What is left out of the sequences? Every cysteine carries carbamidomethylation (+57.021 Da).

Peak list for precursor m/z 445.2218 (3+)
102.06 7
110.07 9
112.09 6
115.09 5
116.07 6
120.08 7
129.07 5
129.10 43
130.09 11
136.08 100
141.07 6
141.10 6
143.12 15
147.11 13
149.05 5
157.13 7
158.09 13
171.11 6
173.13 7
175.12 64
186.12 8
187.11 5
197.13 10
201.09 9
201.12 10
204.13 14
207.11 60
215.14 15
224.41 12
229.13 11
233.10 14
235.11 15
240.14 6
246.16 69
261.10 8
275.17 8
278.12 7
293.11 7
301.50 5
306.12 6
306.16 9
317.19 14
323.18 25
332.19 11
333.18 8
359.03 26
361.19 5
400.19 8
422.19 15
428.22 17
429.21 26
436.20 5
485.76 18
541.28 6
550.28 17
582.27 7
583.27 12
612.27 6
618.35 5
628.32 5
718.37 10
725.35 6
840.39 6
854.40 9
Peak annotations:
y1: 175.12
y2: 246.16
y3: 361.19
y6^2: 323.18
y8^2: 429.21
y9^2: 485.76
y10^2: 550.28
b2: 235.11
y1-NH3: 158.09
y2-NH3: 229.13
y6-NH3: 628.32
y8-NH3: 840.39
y10-H2O^2: 541.28
a2: 207.11
internal-AG: 129.07
internal-YE: 293.11
internal-DAGR: 400.19
imm. E: 102.06
imm. R-NH3: 112.09
imm. Y: 136.08
Putative peptide: AYELPDAGRDAR (0.99)
Modified residues: none
Chemical formula: C56H88N18O20
Bonds covered: 7 of 11
Protein's organism: Streptomyces peucetius

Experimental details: organism=Streptomyces peucetius subsp. caesius. Digestion was done with trypsin. Measured on Q Exactive HF (HCD).